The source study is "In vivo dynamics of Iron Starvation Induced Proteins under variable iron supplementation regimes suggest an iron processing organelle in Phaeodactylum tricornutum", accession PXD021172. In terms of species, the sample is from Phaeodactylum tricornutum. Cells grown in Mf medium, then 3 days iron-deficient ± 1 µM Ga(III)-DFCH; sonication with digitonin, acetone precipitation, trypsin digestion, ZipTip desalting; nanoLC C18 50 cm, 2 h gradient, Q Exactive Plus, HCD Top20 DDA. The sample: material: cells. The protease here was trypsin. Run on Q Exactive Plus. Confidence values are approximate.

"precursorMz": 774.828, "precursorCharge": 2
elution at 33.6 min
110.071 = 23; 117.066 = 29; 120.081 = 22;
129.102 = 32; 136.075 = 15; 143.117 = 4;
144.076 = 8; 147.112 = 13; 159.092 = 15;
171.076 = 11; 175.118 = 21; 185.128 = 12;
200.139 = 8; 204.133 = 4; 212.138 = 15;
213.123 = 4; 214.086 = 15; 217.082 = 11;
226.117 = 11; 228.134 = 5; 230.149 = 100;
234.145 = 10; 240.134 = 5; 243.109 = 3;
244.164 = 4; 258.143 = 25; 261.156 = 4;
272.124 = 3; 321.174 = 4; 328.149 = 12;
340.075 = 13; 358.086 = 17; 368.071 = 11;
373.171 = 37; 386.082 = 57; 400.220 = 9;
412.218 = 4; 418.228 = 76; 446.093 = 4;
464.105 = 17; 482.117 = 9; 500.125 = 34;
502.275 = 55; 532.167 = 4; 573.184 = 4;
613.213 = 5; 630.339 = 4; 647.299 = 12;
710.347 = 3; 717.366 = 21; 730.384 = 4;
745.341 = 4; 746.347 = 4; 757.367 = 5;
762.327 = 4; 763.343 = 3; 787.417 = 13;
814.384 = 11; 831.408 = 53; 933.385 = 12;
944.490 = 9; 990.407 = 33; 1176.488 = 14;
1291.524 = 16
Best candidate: [Carbamidomethyl]-SLDWGGNDNDPSSK
Match probability: 70%
Neutral mass: 1547.641 Da
Peak identities: 230.149 is a2, 418.228 is y4, 373.171 is b3, 990.407 is y10, 129.102 is y1-18, 117.066 is a1, 258.143 is b2, 1291.524 is y12, 159.092 is immonium W, 1176.488 is y11, 147.112 is y1, 933.385 is y9, 647.299 is y6, 234.145 is y2, 400.220 is y4-18, 240.134 is b2-18, 762.327 is y7, 321.174 is y3, 272.124 is internal-PSS